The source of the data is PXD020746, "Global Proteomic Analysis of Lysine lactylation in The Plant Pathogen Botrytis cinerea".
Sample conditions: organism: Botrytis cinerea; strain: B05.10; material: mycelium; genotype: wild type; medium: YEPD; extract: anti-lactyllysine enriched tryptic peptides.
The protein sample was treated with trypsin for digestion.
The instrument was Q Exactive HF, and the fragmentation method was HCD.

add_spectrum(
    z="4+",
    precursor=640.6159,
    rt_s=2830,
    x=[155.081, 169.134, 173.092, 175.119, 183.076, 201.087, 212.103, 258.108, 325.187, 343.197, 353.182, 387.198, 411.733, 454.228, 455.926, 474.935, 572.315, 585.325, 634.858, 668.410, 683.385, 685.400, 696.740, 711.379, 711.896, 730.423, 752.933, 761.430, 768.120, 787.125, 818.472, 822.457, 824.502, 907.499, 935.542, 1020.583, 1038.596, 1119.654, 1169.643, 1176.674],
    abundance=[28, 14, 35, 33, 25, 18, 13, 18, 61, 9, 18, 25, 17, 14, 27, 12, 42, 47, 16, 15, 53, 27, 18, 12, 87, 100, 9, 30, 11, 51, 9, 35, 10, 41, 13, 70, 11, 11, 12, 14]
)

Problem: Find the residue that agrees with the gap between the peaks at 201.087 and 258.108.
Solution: The residue mass of glycine (G) is 57.021, which matches the gap of 57.021.

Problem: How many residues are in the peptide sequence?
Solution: Length: 24 residues.

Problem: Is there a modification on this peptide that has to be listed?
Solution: No reportable modification.

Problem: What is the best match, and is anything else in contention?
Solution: EAGITTRPVLVGPVSFLHLGKPDR - very high

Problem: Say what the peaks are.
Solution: 155.08 (internal GP); 173.09 (a2); 175.12 (y1); 183.08 (b2-H2O); 201.09 (b2); 258.11 (b3); 343.20 (internal AGIT); 353.18 (b4-H2O); 387.20 (y3); 411.73 (y7^2+); 454.23 (b5-H2O); 455.93 (y12^3+); 474.94 (y13^3+); 572.32 (y5); 585.33 (y10^2+); 634.86 (y11^2+); 683.39 (y12^2+); 685.40 (y6); 696.74 (y19^3+); 711.38 (b7-H2O); 711.90 (y13^2+); 730.42 (y20^3+); 761.43 (y14^2+); 768.12 (y21^3+); 787.13 (y22^3+); 822.46 (y7); 907.50 (b9-H2O); 935.54 (y8); 1020.58 (b10-H2O); 1038.60 (b10); 1119.65 (b11-H2O); 1169.64 (y10); 1176.67 (b12-H2O)

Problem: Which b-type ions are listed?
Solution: b2, b3 and b10.

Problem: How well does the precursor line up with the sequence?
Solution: The mass error is +0.5 ppm, as the calculated m/z is 640.6156.